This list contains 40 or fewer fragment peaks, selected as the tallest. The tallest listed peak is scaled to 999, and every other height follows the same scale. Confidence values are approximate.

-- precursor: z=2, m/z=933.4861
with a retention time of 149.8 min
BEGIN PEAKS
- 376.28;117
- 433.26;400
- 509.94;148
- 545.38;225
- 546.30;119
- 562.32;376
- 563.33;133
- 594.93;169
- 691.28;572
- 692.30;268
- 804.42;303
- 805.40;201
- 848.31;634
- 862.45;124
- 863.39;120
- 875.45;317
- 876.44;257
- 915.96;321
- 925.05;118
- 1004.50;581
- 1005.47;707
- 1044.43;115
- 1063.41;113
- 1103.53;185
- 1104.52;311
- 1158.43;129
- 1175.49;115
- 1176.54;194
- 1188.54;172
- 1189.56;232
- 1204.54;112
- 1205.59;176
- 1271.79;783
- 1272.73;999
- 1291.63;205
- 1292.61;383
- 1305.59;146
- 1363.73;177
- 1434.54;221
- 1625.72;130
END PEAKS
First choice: LQDFASTVEALEEGK[TMT6plex] (confidence 99%)
Mods: a TMT 6/10/11-plex tag on K15
Formula: C79[13C]4H133N18[15N]O29
Theoretical neutral mass: 1864.9621 Da
Precursor mass error: -2.4 ppm
Intensity explained: 38%
Bonds covered: 10 of 14
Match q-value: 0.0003
Protein match: Myosin-11 (MYH11, P35749)
Stretches of unproven order: L1-A5
Peak identities: [(376.28, "y1"), (433.26, "y2"), (562.32, "y3"), (691.28, "y4"), (804.42, "y5"), (875.45, "y6"), (1004.50, "y7"), (1103.53, "y8"), (1204.54, "y9"), (1291.63, "y10"), (862.45, "b8"), (1175.49, "b11"), (1044.43, "b10-H2O"), (1158.43, "b11-NH3"), (563.33, "y3 isotope"), (692.30, "y4 isotope"), (805.40, "y5 isotope")]

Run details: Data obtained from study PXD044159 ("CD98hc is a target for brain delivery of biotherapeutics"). Species sampled: Homo sapiens. Proteolysis: trypsin. Spectra from Orbitrap Fusion, fragmentation method CID. Low-resolution MS/MS; allow 0.5 m/z on fragment masses.